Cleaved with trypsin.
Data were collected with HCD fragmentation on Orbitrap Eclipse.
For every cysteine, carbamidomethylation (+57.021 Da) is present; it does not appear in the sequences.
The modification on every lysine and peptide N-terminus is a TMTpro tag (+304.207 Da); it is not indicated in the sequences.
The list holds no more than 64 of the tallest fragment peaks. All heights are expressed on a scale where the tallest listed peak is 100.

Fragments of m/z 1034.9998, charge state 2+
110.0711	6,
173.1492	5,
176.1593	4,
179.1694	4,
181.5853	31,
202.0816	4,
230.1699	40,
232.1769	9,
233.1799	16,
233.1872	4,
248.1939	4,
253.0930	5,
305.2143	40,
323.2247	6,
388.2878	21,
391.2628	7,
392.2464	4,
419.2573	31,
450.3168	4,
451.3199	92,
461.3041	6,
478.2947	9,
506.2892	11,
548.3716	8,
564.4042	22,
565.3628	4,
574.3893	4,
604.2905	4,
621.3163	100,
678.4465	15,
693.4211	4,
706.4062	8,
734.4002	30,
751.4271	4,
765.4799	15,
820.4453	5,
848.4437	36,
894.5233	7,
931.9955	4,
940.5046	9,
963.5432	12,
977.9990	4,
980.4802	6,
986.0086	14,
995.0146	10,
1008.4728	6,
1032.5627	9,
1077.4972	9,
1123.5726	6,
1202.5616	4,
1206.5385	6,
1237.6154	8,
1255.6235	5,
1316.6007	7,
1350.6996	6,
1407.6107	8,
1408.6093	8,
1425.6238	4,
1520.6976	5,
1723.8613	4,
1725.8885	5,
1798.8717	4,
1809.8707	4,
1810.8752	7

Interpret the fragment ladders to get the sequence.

With m/z 1034.9998 and charge 2+, the precursor has a neutral mass of 2067.985 Da.

Beginning at water plus a proton (19.018), read the y ions from the C-terminus:
y1 451.3199: +432.3021 = K(+304.21)
y2 564.4042: +113.0843 = L/I
y3 678.4465: +114.0423 = N
y4 765.4799: +87.0334 = S
y5 894.5233: +129.0434 = E
From the last y ion to the intact peptide (MH+): 1174.47 = unidentified residues

b series (read from the N-terminus; start 1.007, a proton):
b1 419.2573: +418.2500 = N with the terminal +304.21
b2 506.2892: +87.0319 = S
b3 621.3163: +115.0271 = D
b4 734.4002: +113.0839 = L/I
b5 848.4437: +114.0435 = N
b6 1008.4728: +160.0291 = C(+57.02)

Across the two ladders, b 1008.4728 to the complement of y 894.5233: 167.00 = S(+79.97)

We match the spectrum to NSDINCS(+79.97)ESNIK, calculated mass 2067.979 Da. The mass differences alone cannot distinguish L from I.

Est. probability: 99%
Annotation: y1 (451.32); y2 (564.40); y3 (678.45); y4 (765.48); y5 (894.52); b1 (419.26); b2 (506.29); b3 (621.32); b4 (734.40); b5 (848.44); b6 (1008.47); y6-98 (963.54); y7-98 (1123.57); y8-98 (1237.62); y9-98 (1350.70); b3-17 (604.29); b7-98 (1077.50); b8-98 (1206.54); b10-98 (1407.61); b11-98 (1520.70); a1 (391.26); a2 (478.29); a4 (706.41); a5 (820.45); a6 (980.48); precursor-98^2+ (986.01); internal SN (202.08); intact tag (305.21); b10-98 iso1 (1408.61)